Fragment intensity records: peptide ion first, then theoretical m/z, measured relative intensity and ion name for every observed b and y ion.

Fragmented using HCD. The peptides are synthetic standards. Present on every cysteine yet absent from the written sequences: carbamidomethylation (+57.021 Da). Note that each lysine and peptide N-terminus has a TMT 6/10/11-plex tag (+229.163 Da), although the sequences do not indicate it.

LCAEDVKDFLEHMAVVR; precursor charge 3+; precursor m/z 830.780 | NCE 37
175.119=73 <y1>
274.187=10 <y2>
343.254=46 <b1>
373.256=6 <y3>
444.293=14 <y4>
503.285=21 <b2>
574.322=10 <b3>
575.333=10 <y5>
637.863=15 <b7++>
695.376=98 <b8++>
703.365=13 <b4>
712.392=47 <y6>
768.910=24 <b9++>
787.440=15 <y11++>
818.392=79 <b5>
825.452=44 <b10++>
836.974=100 <y12++>
841.435=18 <y7>
889.974=81 <b11++>
894.487=13 <y13++>
917.460=11 <b6>
954.519=13 <y8>
958.503=21 <b12++>
959.009=22 <y14++>
994.527=18 <y15++>
1024.023=14 <b13++>
1059.542=18 <b14++>
1074.543=39 <y16++>
1101.587=63 <y9>
1109.076=8 <b15++>
1158.610=27 <b16++>
1216.614=20 <y10>

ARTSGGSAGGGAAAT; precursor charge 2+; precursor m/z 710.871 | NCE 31
120.066=2 <y1>
191.103=4 <y2>
516.275=1 <b10++>
544.786=14 <b11++>
580.305=53 <b12++>
615.823=100 <b13++>
651.342=76 <b14++>
917.500=2 <b8>
974.522=2 <b9>
1031.543=2 <b10>
1088.565=3 <b11>
1159.602=4 <b12>
1230.639=3 <b13>

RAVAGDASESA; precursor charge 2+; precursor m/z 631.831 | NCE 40
177.087=22 <y2>
342.721=2 <b5++>
386.271=4 <b1>
400.235=100 <b6++>
435.753=18 <b7++>
457.308=1 <b2>
479.269=25 <b8++>
543.791=22 <b9++>
556.377=2 <b3>
587.307=6 <b10++>
627.414=2 <b4>
684.435=2 <b5>
799.462=30 <b6>
870.500=7 <b7>
957.531=7 <b8>
1086.574=4 <b9>

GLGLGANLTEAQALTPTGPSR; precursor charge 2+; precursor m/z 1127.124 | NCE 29
175.119=15 <y1>
287.192=30 <b1>
359.204=11 <y3>
400.276=44 <b2>
416.225=19 <y4>
457.297=44 <b3>
570.381=63 <b4>
614.326=100 <y6>
627.403=33 <b5>
698.440=41 <b6>
715.373=41 <y7>
812.483=48 <b7>
828.457=22 <y8>
899.495=30 <y9>
925.567=33 <b8>
1026.615=26 <b9>
1098.590=70 <y11>
1155.657=48 <b10>
1226.694=22 <b11>
1227.633=30 <y12>
1328.680=52 <y13>
1354.753=30 <b12>
1425.790=26 <b13>
1441.765=26 <y14>
1538.874=41 <b14>
1555.807=37 <y15>
1626.845=19 <y16>
1639.922=56 <b15>
1683.866=52 <y17>
1796.950=11 <y18>
1853.972=37 <y19>
1967.056=7 <y20>

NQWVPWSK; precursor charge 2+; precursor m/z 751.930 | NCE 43
344.213=53 <b1>
376.276=25 <y1>
463.308=42 <y2>
472.272=100 <b2>
649.387=12 <y3>
658.351=52 <b3>
746.440=61 <y4>
757.419=17 <b4>
845.508=5 <y5>

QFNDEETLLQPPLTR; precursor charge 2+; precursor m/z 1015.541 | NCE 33
175.119=25 <y1>
276.167=3 <y2>
358.229=61 <b1>
486.303=10 <y4>
505.297=18 <b2>
583.356=100 <y5>
619.340=10 <b3>
711.415=13 <y6>
734.367=51 <b4>
824.499=14 <y7>
863.410=19 <b5>
937.583=13 <y8>
992.452=25 <b6>
1038.631=22 <y9>
1093.500=25 <b7>
1167.673=19 <y10>
1206.584=31 <b8>
1296.716=40 <y11>
1319.668=23 <b9>
1411.743=12 <y12>
1447.727=36 <b10>
1525.786=10 <y13>
1672.854=25 <y14>

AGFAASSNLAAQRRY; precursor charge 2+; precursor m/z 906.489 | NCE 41
182.081=9 <y1>
301.207=100 <b1>
338.182=38 <y2>
358.229=93 <b2>
494.283=8 <y3>
496.275=7 <y8++>
505.297=92 <b3>
576.334=85 <b4>
647.371=49 <b5>
734.403=24 <b6>
737.902=8 <b13++>
764.416=10 <y6>
815.952=10 <b14++>
821.435=17 <b7>
877.500=10 <y7>
935.478=39 <b8>
1048.562=18 <b9>
1078.575=4 <y9>
1119.600=12 <b10>
1190.637=12 <b11>
1474.796=5 <b13>

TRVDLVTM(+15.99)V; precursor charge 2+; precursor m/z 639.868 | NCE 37
118.086=3 <y1>
265.122=14 <y2>
351.211=100 <b4++>
366.169=10 <y3>
407.753=27 <b5++>
457.287=40 <b6++>
487.319=3 <b2>
507.811=54 <b7++>
581.329=22 <b8++>
701.414=24 <b4>
814.498=21 <b5>
913.567=21 <b6>
1014.615=14 <b7>